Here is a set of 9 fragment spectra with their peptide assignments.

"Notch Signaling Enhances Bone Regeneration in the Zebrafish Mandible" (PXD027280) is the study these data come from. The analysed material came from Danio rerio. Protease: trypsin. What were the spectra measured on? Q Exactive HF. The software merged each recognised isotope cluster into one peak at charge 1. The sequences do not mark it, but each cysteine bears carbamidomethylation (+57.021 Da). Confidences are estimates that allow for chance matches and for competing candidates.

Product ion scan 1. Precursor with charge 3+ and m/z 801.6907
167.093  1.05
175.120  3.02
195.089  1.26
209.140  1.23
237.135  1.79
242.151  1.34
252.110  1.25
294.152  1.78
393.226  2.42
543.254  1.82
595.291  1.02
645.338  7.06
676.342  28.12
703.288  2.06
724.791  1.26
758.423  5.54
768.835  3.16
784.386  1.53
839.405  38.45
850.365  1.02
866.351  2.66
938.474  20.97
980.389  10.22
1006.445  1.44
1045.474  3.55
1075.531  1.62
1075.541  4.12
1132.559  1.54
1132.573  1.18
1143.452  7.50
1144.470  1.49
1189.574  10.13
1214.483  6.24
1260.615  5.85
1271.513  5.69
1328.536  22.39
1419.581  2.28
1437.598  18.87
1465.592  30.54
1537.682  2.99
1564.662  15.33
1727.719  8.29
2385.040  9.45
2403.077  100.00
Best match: REQECYNYAGGHVYPGEAFR, probability 0.99
Peaks accounted for:
  167.09 int(GH-CO)
  175.12 y1+
  195.09 int(GH)
  209.14 int(HV-CO)
  237.14 int(HV)
  252.11 int(GGH)
  393.23 y3+
  543.25 b4+
  595.29 y11++
  676.34 y6+
  703.29 b5+
  724.79 b12-NH3++
  839.41 y7+
  866.35 b6+
  938.47 y8+
  980.39 b7+
  1075.53 y9+
  1132.56 y10+
  1143.45 b8+
  1189.57 y11+
  1214.48 b9+
  1260.62 y12+
  1271.51 b10+
  1328.54 b11+
  1437.60 a12+
  1465.59 b12+
  1564.66 b13+
  1727.72 b14+

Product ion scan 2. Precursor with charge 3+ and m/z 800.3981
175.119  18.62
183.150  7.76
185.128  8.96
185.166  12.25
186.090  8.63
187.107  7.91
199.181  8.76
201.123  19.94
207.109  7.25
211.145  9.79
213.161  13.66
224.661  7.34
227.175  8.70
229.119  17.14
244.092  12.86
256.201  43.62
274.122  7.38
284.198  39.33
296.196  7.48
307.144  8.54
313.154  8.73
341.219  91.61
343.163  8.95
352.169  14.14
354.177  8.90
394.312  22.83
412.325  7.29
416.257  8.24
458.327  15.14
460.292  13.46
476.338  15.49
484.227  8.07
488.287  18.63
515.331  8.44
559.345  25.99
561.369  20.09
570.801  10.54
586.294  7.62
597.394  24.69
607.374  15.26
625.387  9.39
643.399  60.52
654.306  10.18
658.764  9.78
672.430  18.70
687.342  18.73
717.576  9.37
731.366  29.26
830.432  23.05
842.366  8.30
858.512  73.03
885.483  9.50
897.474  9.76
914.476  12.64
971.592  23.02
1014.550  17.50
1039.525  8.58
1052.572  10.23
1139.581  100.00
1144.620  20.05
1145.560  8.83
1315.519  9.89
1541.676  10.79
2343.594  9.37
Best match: LDSNALHCDCELLWLADLLK, probability 0.90
Peaks accounted for:
  201.12 a2+
  229.12 b2+
  559.35 y5+
  607.37 y10++
  672.43 y6+
  858.51 y7+
  971.59 y8+
  1315.52 b11+
  1541.68 b13+

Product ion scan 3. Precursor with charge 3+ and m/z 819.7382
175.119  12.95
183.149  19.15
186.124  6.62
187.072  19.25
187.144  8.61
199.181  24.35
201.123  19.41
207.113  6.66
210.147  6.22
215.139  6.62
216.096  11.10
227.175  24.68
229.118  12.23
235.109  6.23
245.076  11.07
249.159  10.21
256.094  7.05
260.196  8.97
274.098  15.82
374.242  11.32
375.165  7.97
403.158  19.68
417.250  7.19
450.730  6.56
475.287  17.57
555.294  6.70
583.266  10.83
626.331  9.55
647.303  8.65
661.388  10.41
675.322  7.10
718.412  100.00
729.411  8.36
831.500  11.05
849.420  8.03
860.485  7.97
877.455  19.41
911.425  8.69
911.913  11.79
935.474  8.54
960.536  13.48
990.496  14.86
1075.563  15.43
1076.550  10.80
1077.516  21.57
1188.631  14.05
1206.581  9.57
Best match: GESFPLSGYETTLDELGSVTNLK, probability 0.99
Peaks accounted for:
  187.07 b2+
  187.14 int(TL-CO)
  201.12 int(LS)
  207.11 int(SF-CO)
  215.14 int(TL)
  216.10 int(TN)
  229.12 int(LD)
  235.11 int(SF)
  245.08 int(DE)
  256.09 b3-H2O+
  260.20 y2+
  274.10 b3+
  374.24 y3+
  403.16 b4-H2O+
  475.29 y4+
  647.30 int(PLSGYE)
  661.39 y6+
  718.41 y7+
  831.50 y8+
  960.54 y9+
  1075.56 y10+
  1188.63 y11+

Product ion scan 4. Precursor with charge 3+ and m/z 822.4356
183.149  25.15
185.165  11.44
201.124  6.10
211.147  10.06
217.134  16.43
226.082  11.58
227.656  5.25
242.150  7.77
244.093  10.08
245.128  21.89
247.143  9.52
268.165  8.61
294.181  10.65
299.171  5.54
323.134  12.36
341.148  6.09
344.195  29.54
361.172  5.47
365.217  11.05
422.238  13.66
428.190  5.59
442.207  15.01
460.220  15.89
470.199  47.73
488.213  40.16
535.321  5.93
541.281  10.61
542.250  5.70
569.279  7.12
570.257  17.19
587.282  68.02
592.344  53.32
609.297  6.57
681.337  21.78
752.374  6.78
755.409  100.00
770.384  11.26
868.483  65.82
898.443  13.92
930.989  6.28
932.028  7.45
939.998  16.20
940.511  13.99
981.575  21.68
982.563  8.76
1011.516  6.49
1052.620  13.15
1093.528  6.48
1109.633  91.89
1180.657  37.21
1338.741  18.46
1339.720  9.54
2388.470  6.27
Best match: ENPFVPIGCLGTAGALIYGLGAFK, probability 0.99
Peaks accounted for:
  217.13 int(PF-CO)
  226.08 b2-H2O+
  242.15 int(GAL)
  244.09 b2+
  245.13 int(PF)
  247.14 int(FV)
  268.17 y5++
  294.18 y2+
  299.17 int(GLGA)
  323.13 b3-H2O+
  341.15 b3+
  344.20 int(PFV)
  365.22 y3+
  422.24 y4+
  460.22 a4+
  470.20 b4-H2O+
  488.21 b4+
  535.32 y5+
  541.28 int(PIGCL)
  570.26 b5-NH3+
  587.28 b5+
  592.34 y6+
  755.41 y7+
  868.48 y8+
  940.00 y19++
  981.58 y9+
  1052.62 y10+
  1109.63 y11+
  1180.66 y12+
  1338.74 y14+

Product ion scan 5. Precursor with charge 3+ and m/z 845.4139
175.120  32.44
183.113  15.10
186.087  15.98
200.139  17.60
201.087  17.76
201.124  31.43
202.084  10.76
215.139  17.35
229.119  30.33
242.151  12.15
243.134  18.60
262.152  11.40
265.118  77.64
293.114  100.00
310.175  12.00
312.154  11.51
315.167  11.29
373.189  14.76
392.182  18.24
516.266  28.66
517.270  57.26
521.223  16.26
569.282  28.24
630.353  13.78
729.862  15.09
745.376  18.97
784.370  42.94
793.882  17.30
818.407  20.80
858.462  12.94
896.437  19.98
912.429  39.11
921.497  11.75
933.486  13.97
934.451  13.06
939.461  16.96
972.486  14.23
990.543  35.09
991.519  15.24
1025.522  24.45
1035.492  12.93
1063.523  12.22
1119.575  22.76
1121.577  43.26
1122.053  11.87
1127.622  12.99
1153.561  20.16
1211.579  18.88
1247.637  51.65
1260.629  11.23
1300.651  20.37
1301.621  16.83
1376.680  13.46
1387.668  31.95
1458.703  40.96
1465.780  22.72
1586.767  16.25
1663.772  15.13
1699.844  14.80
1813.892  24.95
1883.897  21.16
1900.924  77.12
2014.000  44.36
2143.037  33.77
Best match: YEVEISNLQASFQLQSQHQER, probability 0.99
Peaks accounted for:
  175.12 y1+
  183.11 int(IS-H2O)
  201.12 int(IS)
  202.08 int(SN)
  215.14 int(EI-CO)
  229.12 int(EV)
  242.15 int(LQ)
  243.13 int(EI)
  265.12 a2+
  293.11 b2+
  315.17 int(ISN)
  392.18 b3+
  521.22 b4+
  569.28 y4+
  729.86 y12++
  784.37 y6+
  793.88 y13++
  912.43 y7+
  1025.52 y8+
  1063.52 y18-NH3++
  1121.58 y19++
  1153.56 y9+
  1300.65 y10+
  1387.67 y11+
  1458.70 y12+
  1586.77 y13+
  1699.84 y14+
  1813.89 y15+
  1883.90 y16-NH3+
  1900.92 y16+
  2014.00 y17+
  2143.04 y18+

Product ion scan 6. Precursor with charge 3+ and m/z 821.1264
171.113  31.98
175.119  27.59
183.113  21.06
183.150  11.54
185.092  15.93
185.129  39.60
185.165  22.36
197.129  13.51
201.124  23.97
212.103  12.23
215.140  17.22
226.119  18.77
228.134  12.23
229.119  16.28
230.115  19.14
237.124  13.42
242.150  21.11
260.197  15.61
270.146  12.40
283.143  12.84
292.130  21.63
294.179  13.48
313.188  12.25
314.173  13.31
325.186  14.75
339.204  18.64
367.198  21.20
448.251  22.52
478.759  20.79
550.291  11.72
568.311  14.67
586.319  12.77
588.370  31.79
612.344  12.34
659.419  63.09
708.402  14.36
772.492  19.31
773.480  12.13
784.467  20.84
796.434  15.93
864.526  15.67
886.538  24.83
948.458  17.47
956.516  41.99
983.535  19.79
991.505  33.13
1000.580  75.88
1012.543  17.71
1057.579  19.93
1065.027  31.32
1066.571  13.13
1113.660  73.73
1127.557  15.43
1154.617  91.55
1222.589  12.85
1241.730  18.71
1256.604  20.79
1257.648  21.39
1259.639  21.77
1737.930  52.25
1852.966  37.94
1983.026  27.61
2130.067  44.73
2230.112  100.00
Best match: ALTTQALASVTYQINNLATNLLK, probability 0.99
Peaks accounted for:
  185.13 b2+
  260.20 y2+
  313.19 int(QAL)
  568.31 b6-H2O+
  586.32 b6+
  588.37 y5+
  659.42 y6+
  772.49 y7+
  886.54 y8+
  1000.58 y9+
  1057.58 b11+
  1113.66 y10+
  1241.73 y11+

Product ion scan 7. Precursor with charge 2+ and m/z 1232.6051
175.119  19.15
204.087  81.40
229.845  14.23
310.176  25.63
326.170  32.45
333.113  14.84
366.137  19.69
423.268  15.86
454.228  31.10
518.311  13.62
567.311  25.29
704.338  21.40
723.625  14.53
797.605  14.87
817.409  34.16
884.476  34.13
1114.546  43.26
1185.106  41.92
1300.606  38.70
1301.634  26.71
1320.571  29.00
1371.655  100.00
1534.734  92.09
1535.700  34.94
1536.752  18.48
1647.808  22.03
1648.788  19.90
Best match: YSPVEQLLYAWDDGYQILYK, probability 0.90
Peaks accounted for:
  310.18 y2+
  326.17 int(PVE)
  423.27 y3+
  454.23 int(PVEQ)
  567.31 int(PVEQL)
  704.34 b6+
  817.41 b7+
  884.48 y7+
  1114.55 y9+
  1300.61 y10+
  1371.66 y11+
  1534.73 y12+
  1647.81 y13+

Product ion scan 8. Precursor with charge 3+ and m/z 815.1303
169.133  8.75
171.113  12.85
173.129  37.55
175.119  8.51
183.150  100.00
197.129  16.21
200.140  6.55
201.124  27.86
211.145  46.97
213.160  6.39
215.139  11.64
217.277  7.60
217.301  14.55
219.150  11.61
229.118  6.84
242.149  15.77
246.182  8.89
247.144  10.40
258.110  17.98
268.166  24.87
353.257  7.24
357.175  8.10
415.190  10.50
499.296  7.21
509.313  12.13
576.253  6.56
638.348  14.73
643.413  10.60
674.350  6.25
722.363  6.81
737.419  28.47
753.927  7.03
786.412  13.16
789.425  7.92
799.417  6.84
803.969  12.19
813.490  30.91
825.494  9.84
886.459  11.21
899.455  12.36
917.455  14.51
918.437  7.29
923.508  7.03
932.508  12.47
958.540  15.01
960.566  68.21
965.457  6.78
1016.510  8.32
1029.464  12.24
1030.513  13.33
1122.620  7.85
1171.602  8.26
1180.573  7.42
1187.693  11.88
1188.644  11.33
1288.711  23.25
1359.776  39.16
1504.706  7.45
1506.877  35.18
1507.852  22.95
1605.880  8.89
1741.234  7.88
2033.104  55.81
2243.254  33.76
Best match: VTPIGLQEVFATNLFGHFLLVK, probability 0.90
Peaks accounted for:
  173.13 a2+
  201.12 b2+
  246.18 y2+
  268.17 int(PIG)
  357.18 int(QEV)
  638.35 int(PIGLQE)
  753.93 y13++
  813.49 y7+
  923.51 y16-NH3++
  960.57 y8+
  1187.69 y10+
  1359.78 y12+
  2033.10 y18+
  2243.25 y20+

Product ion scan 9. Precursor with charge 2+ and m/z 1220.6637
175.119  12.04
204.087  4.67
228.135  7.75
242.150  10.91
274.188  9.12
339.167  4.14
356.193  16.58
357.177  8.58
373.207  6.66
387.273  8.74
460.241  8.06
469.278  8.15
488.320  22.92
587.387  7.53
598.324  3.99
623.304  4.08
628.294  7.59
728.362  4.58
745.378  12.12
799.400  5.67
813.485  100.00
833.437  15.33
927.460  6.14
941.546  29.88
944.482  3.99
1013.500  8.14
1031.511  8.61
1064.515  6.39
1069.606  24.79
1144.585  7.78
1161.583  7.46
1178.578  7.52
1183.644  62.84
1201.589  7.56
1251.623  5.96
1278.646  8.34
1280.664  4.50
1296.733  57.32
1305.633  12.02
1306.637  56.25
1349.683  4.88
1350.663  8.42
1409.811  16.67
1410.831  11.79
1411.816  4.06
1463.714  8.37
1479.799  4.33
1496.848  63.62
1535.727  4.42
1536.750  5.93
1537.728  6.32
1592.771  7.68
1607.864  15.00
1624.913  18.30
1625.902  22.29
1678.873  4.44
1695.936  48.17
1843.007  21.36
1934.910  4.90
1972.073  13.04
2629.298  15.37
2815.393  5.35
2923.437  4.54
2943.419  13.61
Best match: LQNLEFAQSLLNQQPEVTIVR, probability 0.99
Peaks accounted for:
  175.12 y1+
  228.14 int(NL)
  242.15 b2+
  274.19 y2+
  339.17 b3-NH3+
  356.19 b3+
  357.18 int(NLE)
  387.27 y3+
  469.28 b4+
  488.32 y4+
  587.39 y5+
  598.32 b5+
  728.36 b6-NH3+
  799.40 b7-NH3+
  813.49 y7+
  927.46 b8-NH3+
  941.55 y8+
  944.48 b8+
  1013.50 b9-H2O+
  1031.51 b9+
  1069.61 y9+
  1183.64 y10+
  1296.73 y11+
  1409.81 y12+
  1496.85 y13+
  1607.86 y14-NH3+
  1624.91 y14+
  1625.90 y14+ isotope
  1695.94 y15+
  1843.01 y16+
  1972.07 y17+